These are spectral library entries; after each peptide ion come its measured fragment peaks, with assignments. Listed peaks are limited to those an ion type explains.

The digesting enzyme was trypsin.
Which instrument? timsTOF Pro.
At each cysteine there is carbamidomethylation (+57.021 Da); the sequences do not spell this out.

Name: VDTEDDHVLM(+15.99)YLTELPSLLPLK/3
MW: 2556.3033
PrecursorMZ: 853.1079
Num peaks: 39
211.144 1 internal-LP
316.147 1 b3
357.247 11 y3
411.259 2 internal-LPSL
424.188 1 internal-LM(+15.99)Y
440.794 1 y8++
470.331 3 y4
603.373 1 y11-H2O++
612.381 1 y11++
658.775 1 b11-H2O++
659.283 2 b11-H2O++ isotope
667.780 16 b11++
670.447 4 y6
767.500 100 y7
812.299 2 b7
880.584 9 y8
911.371 4 b8
1009.627 13 y9
1024.459 4 b9
1092.661 1 y10-H2O
1110.674 27 y10
1112.566 1 y19-H2O++
1153.478 3 b10-H2O
1171.490 50 b10
1172.100 2 y20++
1205.740 2 y11-H2O
1223.752 1 y11
1229.616 2 y21++
1270.552 2 b11-CH4SO
1334.554 7 b11
1368.819 2 y12-H2O
1419.640 14 a12
1429.624 2 b12-H2O
1447.639 9 b12
1530.673 30 b13-H2O
1548.685 23 b13
1659.720 20 b14-H2O
1677.728 7 b14
2458.218 4 y21
Confidence: high, 99%

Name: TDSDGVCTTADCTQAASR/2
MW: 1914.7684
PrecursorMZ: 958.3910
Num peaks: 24
262.150 3 y2
333.189 2 y3
401.124 2 b4-H2O
418.175 3 internal-GVCT
557.220 4 b6-H2O
575.229 10 b6
633.328 13 y6
662.263 3 y12-H2O++
671.282 6 y12++
707.266 5 a7
735.262 3 b7
793.359 5 y7
836.308 3 b8
850.354 5 y16++
908.398 2 y8
979.419 6 y9
980.426 7 y9 isotope
990.375 3 b10-H2O
1080.475 9 y10
1181.521 16 y11
1341.551 3 y12
1440.605 3 y13
1512.548 2 b14
1915.773 100 prec
Confidence: high, 99%